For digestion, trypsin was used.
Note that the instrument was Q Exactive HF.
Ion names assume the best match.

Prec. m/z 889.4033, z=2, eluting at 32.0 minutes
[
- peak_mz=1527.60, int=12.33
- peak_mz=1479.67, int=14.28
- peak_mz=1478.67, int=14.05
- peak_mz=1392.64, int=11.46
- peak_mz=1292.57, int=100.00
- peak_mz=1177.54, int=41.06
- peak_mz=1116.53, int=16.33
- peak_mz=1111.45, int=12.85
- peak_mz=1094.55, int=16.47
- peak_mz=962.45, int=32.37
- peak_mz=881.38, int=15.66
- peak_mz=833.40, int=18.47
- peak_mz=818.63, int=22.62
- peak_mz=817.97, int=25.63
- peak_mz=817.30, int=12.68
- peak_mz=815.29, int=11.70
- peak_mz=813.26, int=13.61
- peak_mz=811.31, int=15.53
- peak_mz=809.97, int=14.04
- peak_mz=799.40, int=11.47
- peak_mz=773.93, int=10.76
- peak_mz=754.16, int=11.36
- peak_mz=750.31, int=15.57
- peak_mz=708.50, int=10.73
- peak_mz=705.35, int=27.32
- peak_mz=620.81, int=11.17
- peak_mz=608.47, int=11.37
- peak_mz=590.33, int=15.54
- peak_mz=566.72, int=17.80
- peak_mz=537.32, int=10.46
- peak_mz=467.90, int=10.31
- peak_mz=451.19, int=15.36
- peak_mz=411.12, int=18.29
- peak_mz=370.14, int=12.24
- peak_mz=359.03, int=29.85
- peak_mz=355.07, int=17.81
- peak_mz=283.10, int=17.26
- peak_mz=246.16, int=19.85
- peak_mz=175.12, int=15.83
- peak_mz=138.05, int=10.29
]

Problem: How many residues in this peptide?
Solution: Number of residues: 17.

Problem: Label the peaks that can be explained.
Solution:
y(1) 175.12
y(2) 246.16
b(3)-NH3 283.10
b(4)-NH3 370.14
y(6) 590.33
y(7) 705.35
y(8) 833.40
y(9) 962.45
y(11) 1177.54
y(12) 1292.57
y(14) 1478.67
y(14) isotope 1479.67

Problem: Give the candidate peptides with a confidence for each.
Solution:
1. GNQSVDSQEQDSSGLAR, 99%

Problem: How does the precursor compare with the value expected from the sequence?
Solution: Computed m/z 889.4010, giving +2.6 ppm error.

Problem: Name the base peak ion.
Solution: m/z 1292.57 is labelled y(12), which refers to the last 12 residues (DSQEQDSSGLAR), charge 1+.

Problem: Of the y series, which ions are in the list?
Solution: y1, y2, y6, y7, y8, y9, y11, y12 and y14.

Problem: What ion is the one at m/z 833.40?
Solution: The peak at m/z 833.40 is assigned to y(8), which represents the last 8 residues (QDSSGLAR), charge 1+.